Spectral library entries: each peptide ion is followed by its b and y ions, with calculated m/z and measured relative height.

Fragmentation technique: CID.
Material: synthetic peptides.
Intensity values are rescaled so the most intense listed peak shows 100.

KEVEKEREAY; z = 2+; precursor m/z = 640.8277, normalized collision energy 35
[
258.145(12) b2
357.213(12) b3
450.251(16) b7²⁺
486.256(28) b4
512.259(12) y8²⁺
514.772(25) b8²⁺
538.262(28) y4
550.291(100) b9²⁺
576.780(94) y9²⁺
614.351(25) b5
667.305(34) y5
743.393(19) b6
795.400(47) y6
899.495(12) b7
924.442(28) y7
1023.511(44) y8
1152.553(12) y9
]

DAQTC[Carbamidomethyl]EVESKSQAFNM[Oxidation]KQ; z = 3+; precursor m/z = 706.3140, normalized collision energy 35
[
275.171(2) y2
315.130(3) b3
342.163(1) y5²⁺
377.681(1) y6²⁺
416.178(5) b4
422.207(3) y3
441.711(1) y7²⁺
485.227(2) y8²⁺
536.250(12) y4
549.274(5) y9²⁺
574.748(4) b10²⁺
576.208(3) b5
592.790(10) y10²⁺
618.264(4) b11²⁺
657.311(20) y11²⁺
682.293(11) b12²⁺
683.318(22) y5
717.812(10) b13²⁺
754.355(19) y6
771.367(8) y13²⁺
791.346(14) b14²⁺
804.319(5) b7
848.368(4) b15²⁺
851.382(43) y14²⁺
882.414(3) y7
901.906(100) y15²⁺
921.885(7) b16²⁺
933.362(4) b8
965.935(29) y16²⁺
969.446(4) y8
985.933(15) b17²⁺
1020.394(3) b9
1148.489(2) b10
1363.579(1) b12
]

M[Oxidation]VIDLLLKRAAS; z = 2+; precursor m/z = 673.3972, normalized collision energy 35
[
247.111(10) b2
475.222(30) b4
532.320(30) y5
550.345(60) y10²⁺
585.357(20) b10²⁺
588.306(20) b5
599.880(10) y11²⁺
645.404(70) y6
701.390(20) b6
758.488(100) y7
871.572(70) y8
1099.683(40) y10
]

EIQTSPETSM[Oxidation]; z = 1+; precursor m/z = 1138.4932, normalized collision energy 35
[
354.133(3) y3
559.272(4) b5
580.228(100) y5
667.260(22) y6
768.308(12) y7
785.368(5) b7
886.415(10) b8
896.367(18) y8
973.447(13) b9
]

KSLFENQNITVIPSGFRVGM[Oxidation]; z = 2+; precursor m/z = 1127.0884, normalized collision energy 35
[
605.329(3) b5
682.334(2) y6
719.372(2) b6
769.366(2) y7
847.431(3) b7
866.419(100) y8
961.474(6) b8
962.983(4) y17²⁺
966.521(4) b17²⁺
979.503(39) y9
1016.055(4) b18²⁺
1044.565(4) b19²⁺
1074.558(13) b9
1078.571(7) y10
1175.605(4) b10
1179.619(20) y11
1274.674(25) b11
1292.703(4) y12
1387.758(57) b12
1406.746(5) y13
1534.805(2) y14
1648.848(5) y15
1777.890(2) y16
]

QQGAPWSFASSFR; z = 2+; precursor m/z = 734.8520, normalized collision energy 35
[
257.124(2) b2
322.187(3) y2
385.183(7) b4
409.219(8) y3
482.236(1) b5
496.251(15) y4
542.764(56) y9²⁺
567.289(16) y5
578.283(2) y10²⁺
606.793(5) y11²⁺
668.315(3) b6
670.823(4) y12²⁺
714.357(9) y6
801.389(26) y7
902.416(1) b8
973.453(2) b9
987.468(5) y8
1060.485(2) b10
1084.521(100) y9
1155.558(2) y10
1212.580(13) y11
1294.585(2) b12
]

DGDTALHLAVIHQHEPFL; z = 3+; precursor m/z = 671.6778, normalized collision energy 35
[
279.170(6) y2
288.083(4) b3
355.659(2) b7²⁺
376.223(19) y3
385.695(2) y6²⁺
389.130(5) b4
412.201(3) b8²⁺
447.719(2) b9²⁺
454.225(5) y7²⁺
460.167(4) b5
497.254(3) b10²⁺
505.266(4) y4
510.767(3) y8²⁺
553.796(2) b11²⁺
560.301(3) y9²⁺
573.251(14) b6
595.819(2) y10²⁺
622.325(18) b12²⁺
642.325(6) y5
652.362(9) y11²⁺
686.354(4) b13²⁺
710.310(3) b7
720.891(18) y12²⁺
754.884(11) b14²⁺
770.383(4) y6
777.433(26) y13²⁺
812.952(24) y14²⁺
819.405(100) b15²⁺
823.394(5) b8
863.475(20) y15²⁺
867.932(8) b16²⁺
894.432(4) b9
907.442(7) y7
920.989(4) y16²⁺
941.466(34) b17²⁺
993.500(7) b10
1020.526(2) y8
1106.584(5) b11
]

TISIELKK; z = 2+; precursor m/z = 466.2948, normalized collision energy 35
[
147.113(2) y1
215.139(17) b2
275.208(1) y2
302.171(3) b3
359.229(7) y6²⁺
388.292(4) y3
415.255(4) b4
517.334(5) y4
544.298(1) b5
630.419(6) y5
717.451(100) y6
785.477(1) b7
]

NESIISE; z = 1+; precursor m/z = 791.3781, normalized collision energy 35
[
235.092(2) y2
244.093(12) b2
331.125(11) b3
348.177(6) y3
444.209(46) b4
461.261(7) y4
548.293(20) y5
557.293(100) b5
644.325(49) b6
677.335(1) y6
]

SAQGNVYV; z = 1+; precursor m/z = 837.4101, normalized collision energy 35
[
344.156(1) b4
458.199(7) b5
494.261(2) y4
551.282(3) y5
557.268(100) b6
679.341(30) y6
720.331(50) b7
]

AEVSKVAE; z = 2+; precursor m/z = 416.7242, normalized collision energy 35
[
148.060(5) y1
201.087(49) b2
219.098(2) y2
300.155(14) b3
316.684(4) y6²⁺
318.166(2) y3
343.198(2) b7²⁺
381.206(2) y7²⁺
387.187(3) b4
446.261(3) y4
515.282(3) b5
533.293(35) y5
614.351(4) b6
632.361(100) y6
685.388(9) b7
]

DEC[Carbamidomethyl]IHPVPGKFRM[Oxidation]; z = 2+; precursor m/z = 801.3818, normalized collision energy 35
[
405.107(16) b3
469.223(3) y3
518.192(5) b4
542.790(8) y9²⁺
599.332(2) y10²⁺
654.339(3) y5
655.250(52) b5
679.347(16) y11²⁺
718.859(16) b12²⁺
743.868(44) y12²⁺
751.392(50) y6
752.303(31) b6
850.460(5) y7
851.372(37) b7
947.513(100) y8
948.424(60) b8
1084.572(16) y9
1133.541(3) b10
]

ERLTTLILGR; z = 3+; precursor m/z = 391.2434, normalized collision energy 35
[
143.579(1) b2²⁺
173.116(6) y3²⁺
175.119(2) y1
229.658(33) y4²⁺
232.140(78) y2
286.151(19) b2
301.169(3) b5²⁺
336.724(3) y6²⁺
345.224(97) y3
357.711(41) b6²⁺
414.253(62) b7²⁺
458.309(67) y4
470.795(100) b8²⁺
500.283(13) b4
521.840(2) y9²⁺
571.393(9) y5
601.330(13) b5
714.414(30) b6
827.499(12) b7
]

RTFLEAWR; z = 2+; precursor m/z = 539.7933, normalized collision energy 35
[
175.119(26) y1
258.156(9) b2
361.198(7) y2
405.224(7) b3
432.235(98) y3
518.309(63) b4
561.278(9) y4
647.351(100) b5
674.362(14) y5
718.388(63) b6
821.430(30) y6
904.468(58) b7
922.478(53) y7
]